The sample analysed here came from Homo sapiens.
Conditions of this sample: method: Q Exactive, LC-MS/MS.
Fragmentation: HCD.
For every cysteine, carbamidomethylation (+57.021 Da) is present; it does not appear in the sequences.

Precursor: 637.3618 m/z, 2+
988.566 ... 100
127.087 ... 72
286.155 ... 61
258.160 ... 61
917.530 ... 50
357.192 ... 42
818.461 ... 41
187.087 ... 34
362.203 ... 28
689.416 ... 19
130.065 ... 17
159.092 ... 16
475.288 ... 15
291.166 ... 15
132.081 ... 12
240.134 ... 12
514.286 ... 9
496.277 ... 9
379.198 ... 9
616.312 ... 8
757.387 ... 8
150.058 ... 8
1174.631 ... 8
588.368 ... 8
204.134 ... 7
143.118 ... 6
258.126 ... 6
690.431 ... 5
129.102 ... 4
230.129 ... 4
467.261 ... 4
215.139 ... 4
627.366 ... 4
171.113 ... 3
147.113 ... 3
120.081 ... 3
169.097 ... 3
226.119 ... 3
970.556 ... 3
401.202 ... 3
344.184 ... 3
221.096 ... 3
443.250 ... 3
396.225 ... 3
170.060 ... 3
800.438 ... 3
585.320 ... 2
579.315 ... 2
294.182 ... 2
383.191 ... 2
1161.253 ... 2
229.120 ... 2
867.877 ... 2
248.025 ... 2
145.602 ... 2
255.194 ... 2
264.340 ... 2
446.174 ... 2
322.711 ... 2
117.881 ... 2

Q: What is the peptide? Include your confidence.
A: {"VWAVETLIASGK": "99%"}

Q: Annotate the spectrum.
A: 147.113 = y1, 204.134 = y2, 291.166 = y3, 362.203 = y4, 475.288 = y5, 588.368 = y6, 689.416 = y7, 818.461 = y8, 917.530 = y9, 988.566 = y10, 286.155 = b2, 357.192 = b3, 129.102 = y1-H2O, 970.556 = y10-H2O, 579.315 = y11-NH3++, 258.160 = a2, 143.118 = internal AV-CO, 171.113 = internal AV, 215.139 = internal TL, 229.120 = internal VE, 344.184 = internal ETL, 401.202 = internal AVET, 443.250 = internal VETL, 159.092 = Imm-W

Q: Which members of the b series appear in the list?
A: b2 and b3.

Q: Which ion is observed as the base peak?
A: Ion: y10. m/z: 988.566. Corresponds to the last 10 residues (AVETLIASGK), charge 1+.